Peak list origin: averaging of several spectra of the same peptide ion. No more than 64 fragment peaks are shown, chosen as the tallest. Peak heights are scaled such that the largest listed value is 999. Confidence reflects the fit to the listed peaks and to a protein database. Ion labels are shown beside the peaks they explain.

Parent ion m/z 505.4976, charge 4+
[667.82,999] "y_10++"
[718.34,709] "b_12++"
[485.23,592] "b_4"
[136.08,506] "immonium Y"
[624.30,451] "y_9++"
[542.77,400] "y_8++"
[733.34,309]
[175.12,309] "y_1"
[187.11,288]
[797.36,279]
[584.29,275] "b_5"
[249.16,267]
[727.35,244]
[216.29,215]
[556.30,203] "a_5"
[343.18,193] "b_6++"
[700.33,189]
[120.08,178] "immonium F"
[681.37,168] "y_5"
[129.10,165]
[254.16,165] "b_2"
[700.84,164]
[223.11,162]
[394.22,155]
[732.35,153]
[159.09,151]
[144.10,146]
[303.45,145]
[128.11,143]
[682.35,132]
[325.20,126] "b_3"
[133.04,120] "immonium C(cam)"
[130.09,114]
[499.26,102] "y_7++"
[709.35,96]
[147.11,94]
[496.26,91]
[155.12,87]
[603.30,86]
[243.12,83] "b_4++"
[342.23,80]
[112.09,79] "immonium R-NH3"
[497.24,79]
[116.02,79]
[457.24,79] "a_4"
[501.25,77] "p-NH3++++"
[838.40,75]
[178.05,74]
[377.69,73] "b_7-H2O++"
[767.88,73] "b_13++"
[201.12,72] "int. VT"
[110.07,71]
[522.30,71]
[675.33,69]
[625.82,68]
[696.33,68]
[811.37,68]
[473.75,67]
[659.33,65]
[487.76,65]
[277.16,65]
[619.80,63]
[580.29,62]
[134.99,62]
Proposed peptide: RPAC[Carbamidomethyl]VTSYSC[Carbamidomethyl]RPVYFR (99%)
Modified residues: carbamidomethylation on C4 and carbamidomethylation on C10
Monoisotopic mass: 2017.9615 Da
Share of listed intensity explained: 54%
Residues the ladder does not order: R1-P2, C10-R11, Y14-F15

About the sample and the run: The biological source of the sample is Escherichia coli. These are HCD spectra.